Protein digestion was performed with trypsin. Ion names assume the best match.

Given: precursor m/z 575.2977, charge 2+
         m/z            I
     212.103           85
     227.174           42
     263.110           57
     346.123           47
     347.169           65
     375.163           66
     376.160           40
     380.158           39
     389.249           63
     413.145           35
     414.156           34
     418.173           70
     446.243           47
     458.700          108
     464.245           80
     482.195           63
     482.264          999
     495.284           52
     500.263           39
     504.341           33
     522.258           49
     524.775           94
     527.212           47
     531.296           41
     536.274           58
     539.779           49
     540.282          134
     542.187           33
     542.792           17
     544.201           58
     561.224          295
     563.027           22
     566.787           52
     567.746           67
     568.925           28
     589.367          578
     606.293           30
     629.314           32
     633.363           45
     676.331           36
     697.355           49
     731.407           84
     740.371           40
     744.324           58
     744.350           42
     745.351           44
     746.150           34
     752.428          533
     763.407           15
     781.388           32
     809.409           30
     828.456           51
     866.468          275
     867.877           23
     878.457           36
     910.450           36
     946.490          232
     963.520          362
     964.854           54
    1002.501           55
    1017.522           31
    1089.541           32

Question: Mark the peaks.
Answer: 389.249 -> y3, 589.367 -> y5, 752.428 -> y6, 866.468 -> y7, 963.520 -> y8, 482.264 -> y8 2+, 539.779 -> y9 2+, 561.224 -> b5, 946.490 -> y8-NH3, 380.158 -> b4-H2O, 544.201 -> b5-NH3, 744.324 -> b7-NH3, 566.787 -> parent-NH3 2+, 212.103 -> internal PN, 375.163 -> internal PNY, 676.331 -> internal PNYSLT

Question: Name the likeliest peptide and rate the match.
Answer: ADPNYSLTIR, 99%

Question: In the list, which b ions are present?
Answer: b5.

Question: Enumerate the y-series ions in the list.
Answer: y3, y5, y6, y7, y8 and y9.

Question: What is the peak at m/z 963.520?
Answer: m/z 963.520 represents y8, namely the last 8 residues (PNYSLTIR), charge 1+.